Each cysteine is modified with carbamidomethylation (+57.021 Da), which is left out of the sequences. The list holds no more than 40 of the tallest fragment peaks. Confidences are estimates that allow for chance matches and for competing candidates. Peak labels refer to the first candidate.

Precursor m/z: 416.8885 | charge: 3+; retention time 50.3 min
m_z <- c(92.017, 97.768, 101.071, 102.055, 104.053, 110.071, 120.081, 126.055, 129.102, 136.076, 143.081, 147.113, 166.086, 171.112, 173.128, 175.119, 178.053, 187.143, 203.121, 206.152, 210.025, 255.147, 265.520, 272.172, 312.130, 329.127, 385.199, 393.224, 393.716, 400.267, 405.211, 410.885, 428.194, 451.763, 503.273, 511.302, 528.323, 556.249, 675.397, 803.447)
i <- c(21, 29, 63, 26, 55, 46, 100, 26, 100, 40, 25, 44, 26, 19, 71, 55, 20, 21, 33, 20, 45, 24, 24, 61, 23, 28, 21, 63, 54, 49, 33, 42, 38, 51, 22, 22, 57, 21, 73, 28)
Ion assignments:
* 175.119 = y1 +R
* 272.172 = y2 +P
* 400.267 = y3 +K
* 528.323 = y4 +Q
* 675.397 = y5 +F
* 803.447 = y6 +Q
* 451.763 = y7^2 +V
* 255.147 = y2-NH3
* 511.302 = y4-NH3
* 393.716 = y6-NH3^2
* 329.127 = b3-H2O
* 428.194 = b4-H2O
* 556.249 = b5-H2O
* 101.071 = a1
* 410.885 = precursor-H2O^3
* 104.053 = imm M
* 120.081 = imm F
Peptide call: QSMVQFQKPR
Est. probability: 99%
Molecular formula: C54H89N17O15S
Calculated mass: 1247.6445 Da
Precursor mass error: -0.6 ppm
Bond coverage: 7 of 9
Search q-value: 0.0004
Source protein: Regulator of nonsense transcripts 1 homolog (UPF1, Q9FJR0)
Organism: Arabidopsis thaliana
Observed mass: 1247.644 Da
Order taken from the database: Q1-M3

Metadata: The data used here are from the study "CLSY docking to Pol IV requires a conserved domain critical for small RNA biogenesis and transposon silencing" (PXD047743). The sample originates from Arabidopsis thaliana. Conditions of this sample: material: flowers, immunoprecipitated. Cleavage enzyme: trypsin. Which instrument? Q Exactive.